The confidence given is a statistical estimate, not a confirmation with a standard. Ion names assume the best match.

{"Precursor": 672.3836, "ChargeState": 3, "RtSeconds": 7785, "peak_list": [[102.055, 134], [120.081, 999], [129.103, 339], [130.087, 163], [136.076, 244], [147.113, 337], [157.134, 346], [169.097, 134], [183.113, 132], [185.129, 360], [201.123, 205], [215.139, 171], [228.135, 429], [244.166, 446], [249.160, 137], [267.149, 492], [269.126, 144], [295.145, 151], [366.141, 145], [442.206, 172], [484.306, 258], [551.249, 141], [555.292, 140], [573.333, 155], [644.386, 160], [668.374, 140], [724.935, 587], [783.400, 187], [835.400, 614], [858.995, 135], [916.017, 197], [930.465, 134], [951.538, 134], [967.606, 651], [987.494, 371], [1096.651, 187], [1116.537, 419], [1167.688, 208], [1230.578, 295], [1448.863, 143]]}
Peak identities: y1 at 147.113 | y5 at 644.386 | y8 at 967.606 | y8 2+ at 484.306 | y9 at 1096.651 | y10 at 1167.688 | y13 at 1448.863 | y13 2+ at 724.935 | y16 2+ at 858.995 | y18 2+ at 916.017 | y19 2+ at 951.538 | b2 at 185.129 | y1-H2O at 129.103 | y1-NH3 at 130.087 | a2 at 157.134 | PGN internal at 269.126 | imm. E at 102.055
ID: IAGGPGNPALAEPLIQNVRK (prob. 90%)
Modified residues: none | Explained intensity: 41% | Backbone bonds with an ion: 9 of 19 | Species: Homo sapiens

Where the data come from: Sampled organism(s): Homo sapiens. Experimental condition: method: Q Exactive, LC-MS/MS. Ions fragmented via HCD.